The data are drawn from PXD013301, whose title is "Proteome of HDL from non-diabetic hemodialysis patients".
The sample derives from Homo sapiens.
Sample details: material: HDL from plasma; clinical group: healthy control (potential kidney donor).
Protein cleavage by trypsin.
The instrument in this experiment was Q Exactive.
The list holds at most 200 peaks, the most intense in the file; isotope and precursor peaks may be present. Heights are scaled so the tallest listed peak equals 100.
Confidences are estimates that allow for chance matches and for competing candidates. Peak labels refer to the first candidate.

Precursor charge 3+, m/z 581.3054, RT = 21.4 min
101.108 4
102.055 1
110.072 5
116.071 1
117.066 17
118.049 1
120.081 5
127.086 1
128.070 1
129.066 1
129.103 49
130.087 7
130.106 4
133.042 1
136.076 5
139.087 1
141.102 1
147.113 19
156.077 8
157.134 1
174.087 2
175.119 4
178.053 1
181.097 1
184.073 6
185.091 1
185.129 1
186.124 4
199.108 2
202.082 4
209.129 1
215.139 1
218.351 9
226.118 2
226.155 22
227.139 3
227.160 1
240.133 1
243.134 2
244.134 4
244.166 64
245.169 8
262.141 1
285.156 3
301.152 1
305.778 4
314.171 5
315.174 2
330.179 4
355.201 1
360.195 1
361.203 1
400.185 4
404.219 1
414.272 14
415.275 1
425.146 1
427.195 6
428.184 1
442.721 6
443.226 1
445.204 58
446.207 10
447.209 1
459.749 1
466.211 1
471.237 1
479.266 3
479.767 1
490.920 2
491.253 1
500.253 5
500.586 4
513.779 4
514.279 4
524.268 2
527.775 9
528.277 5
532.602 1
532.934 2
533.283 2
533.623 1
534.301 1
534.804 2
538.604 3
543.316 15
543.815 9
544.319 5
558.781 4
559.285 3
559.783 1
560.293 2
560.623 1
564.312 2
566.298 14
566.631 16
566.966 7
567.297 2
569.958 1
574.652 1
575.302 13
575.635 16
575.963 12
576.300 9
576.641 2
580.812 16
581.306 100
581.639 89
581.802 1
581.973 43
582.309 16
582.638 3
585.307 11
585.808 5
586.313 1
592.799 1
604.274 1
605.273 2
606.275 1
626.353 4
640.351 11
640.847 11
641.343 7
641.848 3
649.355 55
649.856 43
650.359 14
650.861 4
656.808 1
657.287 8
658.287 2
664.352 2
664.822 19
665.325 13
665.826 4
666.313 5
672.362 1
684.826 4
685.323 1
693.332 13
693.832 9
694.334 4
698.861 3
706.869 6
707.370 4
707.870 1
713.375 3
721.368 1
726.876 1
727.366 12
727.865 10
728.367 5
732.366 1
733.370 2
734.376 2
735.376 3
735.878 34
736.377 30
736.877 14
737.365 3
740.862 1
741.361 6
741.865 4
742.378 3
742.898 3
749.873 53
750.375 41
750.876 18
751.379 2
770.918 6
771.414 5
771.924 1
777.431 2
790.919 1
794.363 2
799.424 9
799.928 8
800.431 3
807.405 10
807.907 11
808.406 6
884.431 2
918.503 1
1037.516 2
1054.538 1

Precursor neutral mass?
1740.894 Da, where the mass equals 3 times (m/z − 1.00728).

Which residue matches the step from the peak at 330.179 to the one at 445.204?
Gap 115.025: aspartate (D), residue mass 115.027.

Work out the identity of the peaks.
y1 +K = 147.11; y2 +P = 244.17; y4 +GL = 414.27; y6 +PD = 626.35; y9 2+ +RFR = 543.32; y11 2+ +PD = 649.36; y12 2+ +D = 706.87; y13 2+ +K = 770.92; y13 3+ = 514.28; y14 2+ +G = 799.42; y14 3+ = 533.28; b2 +[Carbamidomethyl]-SG = 202.08; b3 +K = 330.18; b4 +D = 445.20; b6 +PD = 657.29; b9 2+ +RFR = 558.78; b11 2+ +PD = 664.82; b12 2+ +G = 693.33; b13 2+ +L = 749.87; y1-H2O = 129.10; y1-NH3 = 130.09; y2-H2O = 226.16; y2-NH3 = 227.14; y9-NH3 2+ = 534.80; y11-H2O 2+ = 640.35; y14-NH3 2+ = 790.92; b2-H2O = 184.07; b4-H2O = 427.20; b12-NH3 2+ = 684.83; b13-NH3 2+ = 741.36; a1 = 117.07; a2 = 174.09; precursor-H2O 3+ = 575.30; precursor-NH3 3+ = 575.64; precursor 3+ = 581.31; internal GK = 186.12; internal GKD = 301.15; internal PDRFR = 672.36; imm. K = 101.11; imm. F = 120.08; y1-H2O iso1 = 130.11; y2-H2O iso1 = 227.16; y2 iso1 = 245.17; y4 iso1 = 415.28; b4 iso1 = 446.21; b4 iso2 = 447.21; y14 3+ iso1 = 533.62; y9 2+ iso1 = 543.82; y9 2+ iso2 = 544.32; b9 2+ iso1 = 559.29; b9 2+ iso2 = 559.78; precursor 3+ iso1 = 581.64; precursor 3+ iso2 = 581.97; precursor 3+ iso3 = 582.31; y11-H2O 2+ iso1 = 640.85; y11-H2O 2+ iso2 = 641.34; y11-H2O 2+ iso3 = 641.85; y11 2+ iso1 = 649.86; y11 2+ iso2 = 650.36; y11 2+ iso3 = 650.86; b6 iso1 = 658.29; b11 2+ iso1 = 665.33; b11 2+ iso2 = 665.83; b12-NH3 2+ iso1 = 685.32; b12 2+ iso1 = 693.83; b12 2+ iso2 = 694.33; y12 2+ iso1 = 707.37; y12 2+ iso2 = 707.87; b13-NH3 2+ iso1 = 741.87; b13 2+ iso1 = 750.38; b13 2+ iso2 = 750.88; b13 2+ iso3 = 751.38; y13 2+ iso1 = 771.41; y14 2+ iso1 = 799.93; y14 2+ iso2 = 800.43

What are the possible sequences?
[Carbamidomethyl]-SGKDPDRFRPDGLPK (prob. 0.85)